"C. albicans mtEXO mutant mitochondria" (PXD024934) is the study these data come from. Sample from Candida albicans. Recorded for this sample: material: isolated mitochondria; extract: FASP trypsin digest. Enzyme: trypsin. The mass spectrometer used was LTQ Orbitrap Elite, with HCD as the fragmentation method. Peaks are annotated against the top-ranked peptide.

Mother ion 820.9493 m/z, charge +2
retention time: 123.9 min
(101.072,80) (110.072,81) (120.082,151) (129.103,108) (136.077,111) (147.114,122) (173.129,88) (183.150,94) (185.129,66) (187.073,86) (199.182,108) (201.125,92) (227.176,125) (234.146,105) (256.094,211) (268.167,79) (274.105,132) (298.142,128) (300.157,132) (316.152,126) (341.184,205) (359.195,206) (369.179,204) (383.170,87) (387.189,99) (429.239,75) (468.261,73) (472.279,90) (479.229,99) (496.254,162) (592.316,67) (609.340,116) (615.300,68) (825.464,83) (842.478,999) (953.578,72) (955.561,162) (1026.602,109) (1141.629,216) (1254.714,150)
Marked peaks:
129.103: y1-H2O+
147.114: y1+
173.129: int SI-CO
185.129: int AL
187.073: b2+
199.182: int II-CO
201.125: int SI
227.176: int II
234.146: y2+
256.094: b3-H2O+
268.167: int LPG
274.105: b3+
298.142: int N[+0.9840]SI-H2O
300.157: int IDA
316.152: int N[+0.9840]SI
359.195: a4+
369.179: b4-H2O+
383.170: int PGNN
387.189: b4+
429.239: int N[+0.9840]SII
496.254: int PGNNL
609.340: int PGNNLL
615.300: b6+
842.478: y8+
955.561: y9+
1026.602: y10+
1141.629: y11+
1254.714: y12+
Candidate peptides:
- AN[+0.9840]SIIDALPGNNLLSK: 0.98
Share of listed intensity explained: 78% | Bond coverage: 9 of 15 | Protein: ATP synthase subunit 4 (ATP4, Q59ZE0) | Taxon: Candida albicans | Order taken from the database: A1-N2, P9-L14